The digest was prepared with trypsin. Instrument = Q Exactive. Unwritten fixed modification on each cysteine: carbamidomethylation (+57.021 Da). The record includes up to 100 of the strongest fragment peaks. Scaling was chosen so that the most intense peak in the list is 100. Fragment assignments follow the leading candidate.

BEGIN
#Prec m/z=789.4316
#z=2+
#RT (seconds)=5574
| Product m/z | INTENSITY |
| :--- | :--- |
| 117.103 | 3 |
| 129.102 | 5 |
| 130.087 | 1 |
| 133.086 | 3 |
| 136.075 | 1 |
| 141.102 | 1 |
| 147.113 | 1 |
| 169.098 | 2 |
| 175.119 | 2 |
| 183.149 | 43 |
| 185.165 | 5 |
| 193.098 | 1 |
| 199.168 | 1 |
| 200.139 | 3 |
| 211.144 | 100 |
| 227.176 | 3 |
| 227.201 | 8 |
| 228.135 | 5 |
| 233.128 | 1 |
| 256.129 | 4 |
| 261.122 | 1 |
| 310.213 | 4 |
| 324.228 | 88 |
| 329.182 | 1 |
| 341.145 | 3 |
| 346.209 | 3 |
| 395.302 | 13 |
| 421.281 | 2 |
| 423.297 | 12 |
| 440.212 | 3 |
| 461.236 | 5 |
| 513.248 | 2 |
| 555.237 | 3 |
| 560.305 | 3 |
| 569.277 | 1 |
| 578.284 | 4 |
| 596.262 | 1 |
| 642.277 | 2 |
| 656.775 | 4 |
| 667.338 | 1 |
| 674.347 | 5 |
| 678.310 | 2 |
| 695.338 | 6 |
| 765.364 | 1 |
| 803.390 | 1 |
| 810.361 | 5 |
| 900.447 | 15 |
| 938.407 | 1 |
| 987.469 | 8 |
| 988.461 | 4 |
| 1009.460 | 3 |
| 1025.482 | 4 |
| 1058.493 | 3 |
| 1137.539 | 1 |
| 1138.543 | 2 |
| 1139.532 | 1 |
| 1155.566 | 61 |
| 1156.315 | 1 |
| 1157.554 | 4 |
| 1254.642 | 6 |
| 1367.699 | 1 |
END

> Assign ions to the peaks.
m/z 147.11: y1 +K
m/z 346.21: y3 +QA
m/z 461.24: y4 +D
m/z 560.31: y5 +V
m/z 674.35: y6 +N
m/z 803.39: y7 +E
m/z 900.45: y8 +P
m/z 987.47: y9 +S
m/z 1155.57: y11 +PA
m/z 578.28: y11(2+)
m/z 1254.64: y12 +V
m/z 211.14: b2 +PL
m/z 324.23: b3 +L
m/z 423.30: b4 +V
m/z 129.10: y1-18
m/z 130.09: y1-17
m/z 200.14: y2-18
m/z 329.18: y3-17
m/z 1138.54: y11-17
m/z 569.28: y11-18(2+)
m/z 183.15: a2
m/z 395.30: a4
m/z 141.10: int. PA-28
m/z 169.10: int. PA
m/z 227.18: int. LL
m/z 256.13: int. PAS
m/z 310.21: int. LVP
m/z 341.15: int. PEN
m/z 440.21: int. PENV
m/z 555.24: int. PENVD

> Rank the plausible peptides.
- PLLVPASPENVDQAK (very strong, 99%)

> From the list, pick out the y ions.
y1, y3, y4, y5, y6, y7, y8, y9, y11 and y12.